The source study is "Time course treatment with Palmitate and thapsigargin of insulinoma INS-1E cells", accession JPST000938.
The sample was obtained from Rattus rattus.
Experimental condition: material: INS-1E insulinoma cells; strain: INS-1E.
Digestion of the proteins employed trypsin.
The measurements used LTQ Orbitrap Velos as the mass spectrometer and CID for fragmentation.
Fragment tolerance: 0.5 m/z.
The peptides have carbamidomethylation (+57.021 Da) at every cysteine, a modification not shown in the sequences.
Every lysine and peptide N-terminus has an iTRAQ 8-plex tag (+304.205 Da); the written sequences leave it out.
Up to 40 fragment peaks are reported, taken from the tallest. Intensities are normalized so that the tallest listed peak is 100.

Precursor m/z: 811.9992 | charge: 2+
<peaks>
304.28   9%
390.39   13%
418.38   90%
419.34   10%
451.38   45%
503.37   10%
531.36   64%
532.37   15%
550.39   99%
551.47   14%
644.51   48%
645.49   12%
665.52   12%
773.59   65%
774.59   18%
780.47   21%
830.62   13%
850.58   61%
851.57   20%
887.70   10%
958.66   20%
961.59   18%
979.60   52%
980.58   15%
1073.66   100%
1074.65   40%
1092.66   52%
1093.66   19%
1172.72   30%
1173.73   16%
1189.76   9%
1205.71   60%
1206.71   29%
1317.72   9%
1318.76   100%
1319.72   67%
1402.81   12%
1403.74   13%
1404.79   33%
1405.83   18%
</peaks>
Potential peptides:
* LLLEGGADVK (confidence 0.99)
Mass error: -1.6 ppm; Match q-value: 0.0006; Protein match: RCG45481, isoform CRA_a (Asb6, A6JU06); Protein positions: 193-202; Precursor neutral mass: 1621.984 Da
Fragment assignments: a1 (390.39) | b1 (418.38) | b1+i (419.34) | y1 (451.38) | a2 (503.37) | b2 (531.36) | y2 (550.39) | y2+i (551.47) | b3 (644.51) | b3+i (645.49) | y3 (665.52) | b4 (773.59) | b4+i (774.59) | b5 (830.62) | y6 (850.58) | y6+i (851.57) | b6 (887.70) | b7 (958.66) | y7-H2O (961.59) | y7 (979.60) | y7+i (980.58) | b8 (1073.66) | b8+i (1074.65) | y8 (1092.66) | y8+i (1093.66) | b9 (1172.72) | b9+i (1173.73) | y9 (1205.71) | y9+i (1206.71)